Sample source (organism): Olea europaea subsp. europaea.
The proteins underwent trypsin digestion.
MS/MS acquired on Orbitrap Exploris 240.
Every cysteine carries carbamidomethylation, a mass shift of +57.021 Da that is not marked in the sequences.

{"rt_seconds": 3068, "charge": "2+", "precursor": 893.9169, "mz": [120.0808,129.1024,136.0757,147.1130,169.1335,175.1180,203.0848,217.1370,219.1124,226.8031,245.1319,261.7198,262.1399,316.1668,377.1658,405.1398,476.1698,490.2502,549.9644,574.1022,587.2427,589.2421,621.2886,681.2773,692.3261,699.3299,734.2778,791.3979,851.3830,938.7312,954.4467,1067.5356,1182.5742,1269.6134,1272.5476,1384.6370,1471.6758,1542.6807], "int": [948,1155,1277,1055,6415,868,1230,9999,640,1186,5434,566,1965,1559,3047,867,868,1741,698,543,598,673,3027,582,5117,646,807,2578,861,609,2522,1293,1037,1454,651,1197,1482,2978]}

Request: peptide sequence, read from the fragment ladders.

Precursor m/z = 893.9169, charge = 2+, neutral mass = 1785.819 Da.

Reading the y ions from the C-terminus, with water plus a proton (19.018) as the start:
y1 147.1130: +128.0952 = K
y2 262.1399: +115.0269 = D
y3 377.1658: +115.0259 = D
y4 490.2502: +113.0844 = L/I
y5 621.2886: +131.0384 = M
y6 692.3261: +71.0375 = A
y7 791.3979: +99.0718 = V
y8 954.4467: +163.0488 = Y
y9 1067.5356: +113.0889 = L/I
y10 1182.5742: +115.0386 = D
y11 1269.6134: +87.0392 = S
y12 1384.6370: +115.0236 = D
y13 1471.6758: +87.0388 = S
Subtracting the last y ion from MH+: 315.15 = an unassigned stretch

b-ion ladder, read starting at the N-terminus, from a single proton (1.007):
b2 245.1319: +244.1246 = tentatively F + P, or L/I + M, order unknown
b3 316.1668: +71.0349 = A

These singly charged ions give only part of the sequence: [gap 244.1246]ASDSDLYVAMLDDK. Each L may be isoleucine.

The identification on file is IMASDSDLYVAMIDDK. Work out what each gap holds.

IM accounts for the 244.1246 gap (calc. 244.125).
Peptide mass: 1785.816 Da (calculated).

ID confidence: confident
Peaks accounted for: 147.1130: y1+; 262.1399: y2+; 377.1658: y3+; 490.2502: y4+; 621.2886: y5+; 692.3261: y6+; 791.3979: y7+; 954.4467: y8+; 1067.5356: y9+; 1182.5742: y10+; 1269.6134: y11+; 1384.6370: y12+; 1471.6758: y13+; 1542.6807: y14+; 245.1319: b2+; 316.1668: b3+; 129.1024: y1-H2O+; 587.2427: b6-H2O+; 217.1370: a2+; 203.0848: int(MA); 136.0757: imm Y